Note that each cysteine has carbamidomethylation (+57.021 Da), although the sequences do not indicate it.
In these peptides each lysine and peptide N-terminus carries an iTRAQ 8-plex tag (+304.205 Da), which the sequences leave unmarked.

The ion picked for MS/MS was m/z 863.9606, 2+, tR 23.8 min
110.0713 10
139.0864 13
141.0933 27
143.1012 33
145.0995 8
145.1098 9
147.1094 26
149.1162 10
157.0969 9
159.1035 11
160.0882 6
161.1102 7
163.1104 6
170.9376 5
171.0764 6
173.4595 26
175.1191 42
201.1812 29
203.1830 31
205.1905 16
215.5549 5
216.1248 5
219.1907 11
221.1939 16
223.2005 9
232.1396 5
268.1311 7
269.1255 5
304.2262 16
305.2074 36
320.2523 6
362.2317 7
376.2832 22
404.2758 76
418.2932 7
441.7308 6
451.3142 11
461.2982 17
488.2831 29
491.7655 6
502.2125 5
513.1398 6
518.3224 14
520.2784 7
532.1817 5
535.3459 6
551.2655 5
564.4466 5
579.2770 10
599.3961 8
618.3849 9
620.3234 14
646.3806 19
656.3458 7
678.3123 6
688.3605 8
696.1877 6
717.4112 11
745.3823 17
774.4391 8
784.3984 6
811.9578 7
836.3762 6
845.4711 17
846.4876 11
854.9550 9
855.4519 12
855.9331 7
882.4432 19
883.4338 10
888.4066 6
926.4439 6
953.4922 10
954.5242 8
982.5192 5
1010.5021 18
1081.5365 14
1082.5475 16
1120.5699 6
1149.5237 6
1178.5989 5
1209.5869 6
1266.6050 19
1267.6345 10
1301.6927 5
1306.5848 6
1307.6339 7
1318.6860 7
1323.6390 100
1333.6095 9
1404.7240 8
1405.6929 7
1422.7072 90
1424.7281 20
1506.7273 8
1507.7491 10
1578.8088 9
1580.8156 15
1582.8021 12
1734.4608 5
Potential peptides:
1. VGGQAGAHGAEALER, 99%
Elemental formula: C65[13C]7H119N24[15N]O24 | Calculated mass: 1725.9065 Da | Explained intensity: 41% | Neutral mass: 1725.907 Da
Explained peaks: H immonium = 110.0713, y1 = 175.1191, a1 = 376.2832, b1 = 404.2758, y8 2+ = 441.7308, b2 = 461.2982, y4 = 488.2831, b8 2+ = 491.7655, b3 = 518.3224, b9 2+ = 520.2784, a4 = 618.3849, b11 2+ = 620.3234, b4 = 646.3806, y6 = 688.3605, b5 = 717.4112, y7 = 745.3823, b6 = 774.4391, b7 = 845.4711, prec-H2O 2+ = 854.9550, prec-NH3 2+ = 855.4519, y8 = 882.4432, y9 = 953.4922, b8 = 982.5192, y10 = 1010.5021, y11 = 1081.5365, y11 isotope = 1082.5475, y12 = 1209.5869, y13 = 1266.6050, y14 = 1323.6390

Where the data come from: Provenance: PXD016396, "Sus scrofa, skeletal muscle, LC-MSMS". The biological material was derived from Sus scrofa domesticus. The digesting enzyme was trypsin. The instrument was Orbitrap Fusion, and the fragmentation method was HCD.